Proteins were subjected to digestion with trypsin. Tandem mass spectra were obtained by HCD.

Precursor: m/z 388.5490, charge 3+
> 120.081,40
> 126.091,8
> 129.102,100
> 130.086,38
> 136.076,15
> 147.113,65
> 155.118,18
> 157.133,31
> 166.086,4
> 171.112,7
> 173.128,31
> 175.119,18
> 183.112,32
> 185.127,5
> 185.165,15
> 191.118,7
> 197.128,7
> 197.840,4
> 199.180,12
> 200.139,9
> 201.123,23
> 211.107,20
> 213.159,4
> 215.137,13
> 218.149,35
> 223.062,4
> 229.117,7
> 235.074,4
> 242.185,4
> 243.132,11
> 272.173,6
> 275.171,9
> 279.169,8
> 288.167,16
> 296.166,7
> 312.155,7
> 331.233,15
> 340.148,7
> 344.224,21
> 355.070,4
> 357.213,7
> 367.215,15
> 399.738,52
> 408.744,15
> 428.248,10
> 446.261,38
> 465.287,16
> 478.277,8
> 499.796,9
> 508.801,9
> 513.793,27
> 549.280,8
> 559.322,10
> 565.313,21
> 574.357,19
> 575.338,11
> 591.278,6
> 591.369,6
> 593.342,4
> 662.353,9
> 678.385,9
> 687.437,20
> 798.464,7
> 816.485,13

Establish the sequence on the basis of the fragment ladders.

The uncharged mass of the precursor at m/z 388.5490 (3+) is 1162.625 Da.

With water plus a proton (19.018) as the starting point, the y ladder from the C-terminus reads:
y1 147.113: +128.095 = K
y2 218.149: +71.036 = A
y3 331.233: +113.084 = L/I
y4 446.261: +115.028 = D
y5 574.357: +128.096 = K
y6 687.437: +113.080 = L/I
y7 816.485: +129.048 = E
Spacing between the final y ion and MH+: 347.15 = an unassigned stretch

The steps fix [gap 347.15]ELKDLAK, where a mass stands for residues that they leave open. L stands for leucine or isoleucine, which have the same mass.

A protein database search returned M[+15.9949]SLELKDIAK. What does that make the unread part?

The gap of 347.15 is M[+15.9949]SL, calculated 347.151.
Its calculated mass is 1162.627 Da, and the precursor gives 1162.625.

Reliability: 0.99
Interpreted peaks:
147.11 y1
218.15 y2
331.23 y3
446.26 y4
574.36 y5
687.44 y6
344.22 y6++
816.49 y7
408.74 y7++
465.29 y8++
508.80 y9++
235.07 b2
129.10 y1-H2O
130.09 y1-NH3
200.14 y2-H2O
201.12 y2-NH3
428.25 y4-H2O
279.17 y5-NH3++
798.46 y7-H2O
399.74 y7-H2O++
499.80 y9-H2O++
367.22 prec-CH4SO+++
157.13 int(IA-CO)
185.13 int(IA)
215.14 int(LE-CO)
229.12 int(DI)
242.19 int(LK)
243.13 int(LE)
357.21 int(LKD)